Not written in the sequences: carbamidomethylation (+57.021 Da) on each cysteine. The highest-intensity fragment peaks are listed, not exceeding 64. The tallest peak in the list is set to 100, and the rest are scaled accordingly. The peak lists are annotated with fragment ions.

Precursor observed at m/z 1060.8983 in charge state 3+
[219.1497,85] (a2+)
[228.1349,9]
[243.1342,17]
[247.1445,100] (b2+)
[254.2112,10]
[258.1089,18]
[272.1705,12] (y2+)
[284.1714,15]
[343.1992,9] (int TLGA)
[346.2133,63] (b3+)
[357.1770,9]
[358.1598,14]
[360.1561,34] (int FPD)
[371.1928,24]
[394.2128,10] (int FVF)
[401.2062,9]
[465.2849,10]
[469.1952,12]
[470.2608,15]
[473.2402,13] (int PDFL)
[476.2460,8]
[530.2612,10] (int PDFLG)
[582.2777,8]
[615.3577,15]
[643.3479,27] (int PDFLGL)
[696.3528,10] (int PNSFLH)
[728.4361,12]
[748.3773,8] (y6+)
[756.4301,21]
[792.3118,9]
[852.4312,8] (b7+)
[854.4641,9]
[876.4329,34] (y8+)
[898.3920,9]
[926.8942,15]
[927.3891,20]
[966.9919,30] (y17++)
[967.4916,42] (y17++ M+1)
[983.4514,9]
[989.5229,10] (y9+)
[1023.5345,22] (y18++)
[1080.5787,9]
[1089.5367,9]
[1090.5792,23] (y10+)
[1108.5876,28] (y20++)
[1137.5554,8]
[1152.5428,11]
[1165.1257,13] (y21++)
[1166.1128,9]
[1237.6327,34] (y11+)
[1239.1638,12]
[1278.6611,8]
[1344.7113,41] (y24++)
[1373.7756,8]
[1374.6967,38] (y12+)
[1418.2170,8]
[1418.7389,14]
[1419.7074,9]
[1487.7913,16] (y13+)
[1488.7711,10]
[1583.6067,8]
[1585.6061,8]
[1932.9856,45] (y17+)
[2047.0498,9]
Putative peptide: VFVFPDFLGLLPNSFLHFTLGAQNAYPR
Reliability: 99%
Close rivals: n/a
Elemental formula: C155H222N36O37
Precursor mass error: +4.2 ppm
Intensity explained: 64%
Backbone bonds with an ion: 15 of 27
From protein: Triosephosphate isomerase (tpiA, A0AB36KDP1)
Residues the ladder does not order: V1-F2, P5-F7, G9-L10, P12-F15, G21-A22, Q23-Y26, P27-R28

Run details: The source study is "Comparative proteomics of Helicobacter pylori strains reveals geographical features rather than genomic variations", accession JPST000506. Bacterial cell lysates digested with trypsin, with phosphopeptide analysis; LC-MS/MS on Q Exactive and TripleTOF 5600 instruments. Sample details: organism: Helicobacter pylori. The proteins were cleaved with trypsin.